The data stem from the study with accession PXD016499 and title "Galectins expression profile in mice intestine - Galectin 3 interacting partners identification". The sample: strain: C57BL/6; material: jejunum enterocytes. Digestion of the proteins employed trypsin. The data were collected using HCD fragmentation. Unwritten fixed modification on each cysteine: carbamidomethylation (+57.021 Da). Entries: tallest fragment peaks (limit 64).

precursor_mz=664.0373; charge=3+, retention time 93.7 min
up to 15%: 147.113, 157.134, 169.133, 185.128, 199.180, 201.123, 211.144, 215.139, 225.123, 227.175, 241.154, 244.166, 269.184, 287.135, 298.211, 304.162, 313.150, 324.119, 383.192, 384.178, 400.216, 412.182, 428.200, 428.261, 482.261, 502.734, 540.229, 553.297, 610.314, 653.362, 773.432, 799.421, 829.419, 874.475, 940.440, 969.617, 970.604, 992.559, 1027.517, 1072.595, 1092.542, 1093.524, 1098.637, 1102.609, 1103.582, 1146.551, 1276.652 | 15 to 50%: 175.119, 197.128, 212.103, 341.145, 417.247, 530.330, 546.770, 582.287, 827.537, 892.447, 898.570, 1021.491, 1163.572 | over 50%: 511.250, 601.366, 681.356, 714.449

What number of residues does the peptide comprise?
The peptide is 20 residues long.

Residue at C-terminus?
Arginine, written R.

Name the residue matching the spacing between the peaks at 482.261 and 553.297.
The spacing comes out at 71.036. That corresponds to alanine (A), residue mass 71.037.

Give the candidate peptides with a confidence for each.
VPEGVAGAPNEAALLALIER - secure, 98%

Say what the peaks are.
157.134 is int. AL-CO, 169.133 is a2, 175.119 is y1, 185.128 is int. AL, 197.128 is b2, 199.180 is int. LL-CO, 212.103 is int. PN, 227.175 is int. LL, 287.135 is y2-NH3, 298.211 is int. ALL, 304.162 is y2, 341.145 is int. PNE, 383.192 is b4, 400.216 is y3-NH3, 412.182 is int. APNE, 417.247 is y3, 482.261 is b5, 511.250 is int. PEGVAG, 530.330 is y4, 553.297 is b6, 601.366 is y5, 610.314 is b7, 653.362 is a8, 681.356 is b8, 714.449 is y6, 827.537 is y7, 892.447 is b10, 898.570 is y8, 969.617 is y9, 1021.491 is b11, 1092.542 is b12, 1146.551 is b13-NH3, 1163.572 is b13, 1276.652 is b14

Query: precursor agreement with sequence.
theoretical_mz=664.0371; error=+0.3 ppm.

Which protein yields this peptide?
RNA-binding protein 47 (Rbm47, Q91WT8), residues 22 to 41.

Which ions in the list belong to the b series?
b2, b4, b5, b6, b7, b8, b10, b11, b12, b13 and b14.

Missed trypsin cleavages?
No missed sites.